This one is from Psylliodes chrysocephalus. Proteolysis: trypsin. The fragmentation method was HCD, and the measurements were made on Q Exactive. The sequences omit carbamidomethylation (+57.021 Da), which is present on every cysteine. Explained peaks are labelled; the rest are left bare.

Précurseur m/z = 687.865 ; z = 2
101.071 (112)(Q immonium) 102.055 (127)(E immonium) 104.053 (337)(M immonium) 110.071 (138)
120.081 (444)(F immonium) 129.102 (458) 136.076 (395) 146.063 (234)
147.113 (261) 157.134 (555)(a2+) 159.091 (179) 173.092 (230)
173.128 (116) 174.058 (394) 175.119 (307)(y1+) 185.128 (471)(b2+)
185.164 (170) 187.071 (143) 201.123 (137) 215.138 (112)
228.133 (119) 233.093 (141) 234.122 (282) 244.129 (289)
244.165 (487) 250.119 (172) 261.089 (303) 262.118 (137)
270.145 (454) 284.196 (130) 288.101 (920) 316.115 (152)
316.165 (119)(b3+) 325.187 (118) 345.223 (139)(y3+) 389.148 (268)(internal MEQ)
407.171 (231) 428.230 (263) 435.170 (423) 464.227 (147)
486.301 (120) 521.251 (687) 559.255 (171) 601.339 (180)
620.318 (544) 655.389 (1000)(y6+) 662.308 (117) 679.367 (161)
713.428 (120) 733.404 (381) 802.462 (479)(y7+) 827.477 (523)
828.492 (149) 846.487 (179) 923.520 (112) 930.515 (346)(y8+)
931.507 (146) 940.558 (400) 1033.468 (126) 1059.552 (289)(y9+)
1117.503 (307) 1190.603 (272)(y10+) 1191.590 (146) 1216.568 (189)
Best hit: AIMEQFPNVGLR
Posterior probability: 0.99
Other candidates: nothing close
PTMs: none
Calculated mass: 1373.7126 Da
Explained intensity: 30%
Backbone bonds with an ion: 7 of 11
Protein match: Phosphatidylinositol 4-kinase type 2 (PSYICH_LOCUS6068, A0A9P0G9R6)
Observed mass: 1373.715 Da
Order not shown by the fragments: A1-I2, P7-V9, G10-L11